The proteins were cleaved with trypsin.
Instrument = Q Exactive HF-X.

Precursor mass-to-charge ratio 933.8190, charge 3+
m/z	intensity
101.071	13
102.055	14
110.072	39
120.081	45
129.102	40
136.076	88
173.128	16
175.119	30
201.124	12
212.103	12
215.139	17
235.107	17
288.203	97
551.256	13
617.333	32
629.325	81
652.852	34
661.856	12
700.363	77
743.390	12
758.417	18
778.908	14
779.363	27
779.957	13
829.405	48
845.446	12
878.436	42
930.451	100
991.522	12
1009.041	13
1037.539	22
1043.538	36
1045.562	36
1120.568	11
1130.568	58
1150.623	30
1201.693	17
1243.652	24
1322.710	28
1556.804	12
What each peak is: 175.119 y1 | 288.203 y2 | 629.325 y5 | 700.363 y6 | 829.405 y7 | 930.451 y8 | 1043.538 y9 | 1130.568 y10 | 1243.652 y11 | 1037.539 b12 | 1150.623 b13 | 1322.710 b15 | 661.856 b15++ | 743.390 b16++ | 1556.804 b17 | 778.908 b17++ | 1120.568 y22-NH3++ | 617.333 b14-H2O++ | 652.852 b15-H2O++ | 173.128 internal-LS-CO | 201.124 internal-LS | 215.139 internal-IT | 235.107 internal-AY | 102.055 imm. E | 110.072 imm. H | 136.076 imm. Y
Candidate sequences:
1. ATSGLLGAHASAITAYALSLTEAPEDLR: 90%
PTMs: none; Formula: C122H199N33O42; Theoretical neutral mass: 2798.4450 Da; Precursor mass error: -3.5 ppm; Backbone bonds with an ion: 13 of 27; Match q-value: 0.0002; Measured neutral mass: 2798.435 Da